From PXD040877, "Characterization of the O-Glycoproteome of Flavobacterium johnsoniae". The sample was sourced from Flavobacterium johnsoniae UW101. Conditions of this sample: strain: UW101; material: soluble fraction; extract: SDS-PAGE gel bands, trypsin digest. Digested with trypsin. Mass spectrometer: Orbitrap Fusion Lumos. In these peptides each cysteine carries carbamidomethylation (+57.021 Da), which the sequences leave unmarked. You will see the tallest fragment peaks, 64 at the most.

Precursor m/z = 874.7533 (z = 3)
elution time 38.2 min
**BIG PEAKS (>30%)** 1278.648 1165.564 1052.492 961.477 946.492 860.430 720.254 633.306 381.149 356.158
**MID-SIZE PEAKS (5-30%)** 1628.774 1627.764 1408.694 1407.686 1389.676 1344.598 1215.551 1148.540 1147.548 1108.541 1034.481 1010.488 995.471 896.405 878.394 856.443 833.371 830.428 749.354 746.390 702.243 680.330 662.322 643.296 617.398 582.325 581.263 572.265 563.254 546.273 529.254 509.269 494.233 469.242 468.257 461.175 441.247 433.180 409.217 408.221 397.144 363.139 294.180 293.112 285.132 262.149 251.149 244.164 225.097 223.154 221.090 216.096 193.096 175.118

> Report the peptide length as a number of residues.
Length: 23 residues.

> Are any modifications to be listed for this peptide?
No.

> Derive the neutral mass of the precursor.
It is 2621.238 Da, since (m/z − 1.00728) × 3 gives that value.

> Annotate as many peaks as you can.
y1 +R = 175.118 | y2 +S = 262.149 | y3 +F = 409.217 | y4 +H = 546.273 | y5 +S = 633.306 | y6 +L = 746.390 | y7 +N = 860.430 | y8 +T = 961.477 | y9 +F = 1108.541 | y10 +G = 1165.564 | y11 +L = 1278.648 | y12 +E = 1407.686 | y14 +GY = 1627.764 | b3 +ENH = 381.149 | b4 +L = 494.233 | b5 +S = 581.263 | b6 +V = 680.330 | b8 +SE = 896.405 | b9 +V = 995.471 | b10 +G = 1052.492 | b11 +Y = 1215.551 | b12 +E = 1344.598 | y10-H2O = 1147.548 | y10-NH3 = 1148.540 | y12-H2O = 1389.676 | b3-H2O = 363.139 | b5-H2O = 563.254 | b6-H2O = 662.322 | b7-H2O = 749.354 | b8-H2O = 878.394 | b10-H2O = 1034.481 | a2 = 216.096 | int(GY-CO) = 193.096 | int(GY) = 221.090 | int(HL-CO) = 223.154 | int(SH) = 225.097 | int(HL) = 251.149 | int(HF) = 285.132 | int(YE) = 293.112 | y12 isotope = 1408.694 | y14 isotope = 1628.774

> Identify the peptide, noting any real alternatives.
ENHLSVSEVGYELGFTNLSHFSR, probability 0.99